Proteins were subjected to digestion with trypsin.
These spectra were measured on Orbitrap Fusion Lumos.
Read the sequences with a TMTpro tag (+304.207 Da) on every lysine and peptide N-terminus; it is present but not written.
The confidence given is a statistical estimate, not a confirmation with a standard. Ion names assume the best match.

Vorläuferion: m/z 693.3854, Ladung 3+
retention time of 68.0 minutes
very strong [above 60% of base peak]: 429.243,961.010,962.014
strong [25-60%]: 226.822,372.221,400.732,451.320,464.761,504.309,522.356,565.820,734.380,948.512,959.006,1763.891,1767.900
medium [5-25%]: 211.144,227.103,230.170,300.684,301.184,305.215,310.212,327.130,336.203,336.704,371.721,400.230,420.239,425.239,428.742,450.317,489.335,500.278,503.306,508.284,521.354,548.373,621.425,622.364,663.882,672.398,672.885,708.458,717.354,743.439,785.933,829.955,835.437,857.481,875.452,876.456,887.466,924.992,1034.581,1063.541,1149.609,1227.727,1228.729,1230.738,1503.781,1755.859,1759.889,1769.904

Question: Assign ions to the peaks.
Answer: 305.22 -> tag ion | 420.24 -> b1 | 508.28 -> y4 | 565.82 -> b4^2+ | 622.36 -> b5^2+ | 663.88 -> b6-H2O^2+ | 672.89 -> b6^2+ | 717.35 -> y6-NH3 | 734.38 -> y6 | 785.93 -> b8^2+ | 829.96 -> y11^2+ | 835.44 -> y7 | 948.51 -> y8 | 1063.54 -> y9

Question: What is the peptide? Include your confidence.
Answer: DYKDLTPEVSFR [0.99]
Likely co-fragmented peptide: GAAPAAGGAAAGGMPLVDPNDSVAK, charge 4, m/z 694.12; its peaks: 451.32 -> y1 | 504.31 -> b3 | 522.36 -> y2 | 621.43 -> y3 | 672.40 -> b5 | 708.46 -> y4 | 743.44 -> b6 | 857.48 -> b8 | 1034.58 -> y7 | 1149.61 -> y8